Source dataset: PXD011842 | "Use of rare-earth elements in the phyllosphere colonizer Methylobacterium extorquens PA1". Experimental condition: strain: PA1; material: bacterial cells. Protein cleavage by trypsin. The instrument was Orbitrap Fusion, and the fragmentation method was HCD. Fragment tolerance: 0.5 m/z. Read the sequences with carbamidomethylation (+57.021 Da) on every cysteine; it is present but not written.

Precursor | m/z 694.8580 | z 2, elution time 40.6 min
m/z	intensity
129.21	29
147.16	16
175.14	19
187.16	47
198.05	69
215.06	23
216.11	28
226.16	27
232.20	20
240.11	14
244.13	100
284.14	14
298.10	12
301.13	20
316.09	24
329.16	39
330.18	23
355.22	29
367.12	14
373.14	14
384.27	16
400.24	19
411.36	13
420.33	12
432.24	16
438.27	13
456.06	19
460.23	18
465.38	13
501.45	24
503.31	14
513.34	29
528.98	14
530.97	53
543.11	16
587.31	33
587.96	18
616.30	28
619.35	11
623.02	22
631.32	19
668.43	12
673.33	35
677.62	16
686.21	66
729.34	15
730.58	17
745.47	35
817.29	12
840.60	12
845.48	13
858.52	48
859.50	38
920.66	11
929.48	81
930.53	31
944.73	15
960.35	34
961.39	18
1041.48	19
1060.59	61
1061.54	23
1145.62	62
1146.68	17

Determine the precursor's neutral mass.
1387.701 Da, which is the difference m/z − 1.00728 multiplied by 2.

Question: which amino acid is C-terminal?
K (lysine).

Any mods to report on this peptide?
No, there is none to report.

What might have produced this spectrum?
{"GSALMALEDKEPK": "confident, 99%"}

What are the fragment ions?
y1: 147.16
y2: 244.13
y3: 373.14
y4: 501.45
y5: 616.30
y6: 745.47
y7: 858.52
y8: 929.48
y8^2: 465.38
y9: 1060.59
y9^2: 530.97
y10^2: 587.31
y11^2: 623.02
b3: 216.11
b4: 329.16
b5: 460.23
b11: 1145.62
y2-18: 226.16
y3-18: 355.22
b3-18: 198.05
b6-18: 513.34
a4: 301.13
a5: 432.24
a6: 503.31
p-18^2: 686.21
y8+i: 930.53
y9+i: 1061.54
b11+i: 1146.68

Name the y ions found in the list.
y1, y2, y3, y4, y5, y6, y7, y8, y9, y10 and y11.

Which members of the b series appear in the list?
b3, b4, b5 and b11.

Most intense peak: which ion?
Ion: y2. m/z: 244.13. Corresponds to the last 2 residues (PK), charge 1+.

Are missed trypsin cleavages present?
1, C-terminal to K10.